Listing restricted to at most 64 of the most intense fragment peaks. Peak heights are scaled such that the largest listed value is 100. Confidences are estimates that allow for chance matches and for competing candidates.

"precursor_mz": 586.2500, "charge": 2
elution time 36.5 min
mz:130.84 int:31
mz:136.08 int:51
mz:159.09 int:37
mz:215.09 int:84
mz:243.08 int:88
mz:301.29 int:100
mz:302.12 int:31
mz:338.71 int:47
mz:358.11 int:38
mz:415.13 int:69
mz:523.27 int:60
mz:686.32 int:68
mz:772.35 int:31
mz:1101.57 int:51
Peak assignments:
686.32 → y5
243.08 → b2
358.11 → b3
415.13 → b4
215.09 → a2
136.08 → imm Y
Sequence: C[Pyro-carbamidomethyl]VDGAYFNSR
Certainty: 75%

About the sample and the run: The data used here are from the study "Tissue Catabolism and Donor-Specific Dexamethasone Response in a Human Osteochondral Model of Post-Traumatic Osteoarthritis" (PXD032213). The origin of the sample is Homo sapiens. An ex vivo human osteochondral explant model of post-traumatic osteoarthritis was used to study how injury plus inflammatory cytokines, with or without dexamethasone, affect cartilage and bone catabolism, and to find biomarkers of disease and drug response. Explants from several donors were left untreated, given dexamethasone, injured and exposed to TNF-alpha/IL-6/sIL-6R, or injured plus cytokines plus dexamethasone for 21 days. Pooled culture medium and cartilage tissue were analysed by label-free proteomics. The sample: material: explant culture medium; clinical group: normal (Collins grade 0-1); treatment: no treatment; time: pooled medium days 3-21; medium: low-glucose phenol red-free DMEM. Enzyme used for proteolysis: trypsin. Instrument: Q Exactive HF-X, HCD.